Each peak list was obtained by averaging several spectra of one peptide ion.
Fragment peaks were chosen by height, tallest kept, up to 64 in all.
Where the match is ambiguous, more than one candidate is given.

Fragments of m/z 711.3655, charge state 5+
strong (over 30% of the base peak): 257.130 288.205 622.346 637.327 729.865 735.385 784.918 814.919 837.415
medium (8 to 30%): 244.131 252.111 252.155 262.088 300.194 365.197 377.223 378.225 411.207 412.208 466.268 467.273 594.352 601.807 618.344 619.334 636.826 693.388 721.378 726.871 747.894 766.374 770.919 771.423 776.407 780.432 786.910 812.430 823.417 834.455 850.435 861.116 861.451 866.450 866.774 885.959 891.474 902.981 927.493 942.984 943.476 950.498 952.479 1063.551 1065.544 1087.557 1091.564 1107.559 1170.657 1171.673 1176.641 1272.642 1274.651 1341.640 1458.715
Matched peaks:
- 252.111: b2+
- 288.205: y2+
- 365.197: b3+
- 601.807: b11++
- 619.334: y5-H2O+
- 636.826: y11++
- 637.327: y5+
- 726.871: b14-NH3++
- 729.865: y12++
- 735.385: b14++
- 766.374: y6+
- 776.407: b15-NH3++
- 784.918: b15++
- 814.919: y14++
- 834.455: b16++
- 837.415: y7+
- 850.435: y15++
- 885.959: y16++
- 891.474: y25+++
- 927.493: b18++
- 943.476: y17++
- 950.498: y8+
- 1063.551: y30+++
- 1065.544: b10+
- 1087.557: y9+
- 1272.642: y11+
- 1458.715: y12+
Suggested sequence: NHLTGETQALHAPVVVN(+0.98)AAGIWGQHIAEYADLR [99%]
PTMs: deamidation on N17; Chemical formula: C158H242N46O48; Explained intensity: 59%; Bonds covered: 19 of 32; Protein match: Anaerobic glycerol-3-phosphate dehydrogenase subunit A (glpA, P0A9C0); Residues: 191-223

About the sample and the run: The specimen is from Escherichia coli. Fragmented by HCD.